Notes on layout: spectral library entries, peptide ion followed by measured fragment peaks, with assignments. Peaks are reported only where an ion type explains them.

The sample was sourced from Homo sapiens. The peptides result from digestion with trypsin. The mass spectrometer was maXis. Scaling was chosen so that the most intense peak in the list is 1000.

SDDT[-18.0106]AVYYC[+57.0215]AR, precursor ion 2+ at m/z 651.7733
318.097 23 (b3)
406.191 184 (y3)
454.152 38 (b5-18)
472.176 39 (b5)
493.235 28 (y8^2)
569.252 314 (y4)
732.314 1000 (y5)
831.381 454 (y6)
902.414 100 (y7)
985.452 41 (y8)
1100.486 312 (y9)
Reliability: highly likely

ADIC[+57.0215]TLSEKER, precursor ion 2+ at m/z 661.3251
300.155 21 (b3)
304.165 11 (y2)
415.226 16 (y3-17)
431.734 17 (y7^2)
442.176 12 (b4-18)
502.746 10 (y8-18^2)
559.295 13 (y9-18^2)
648.331 150 (y5)
761.420 83 (y6)
845.438 10 (y7-17)
862.453 44 (y7)
1005.472 13 (y8-17)
1022.498 230 (y8)
1135.579 213 (y9)
1321.639 1000 (precursor)
Reliability: almost certain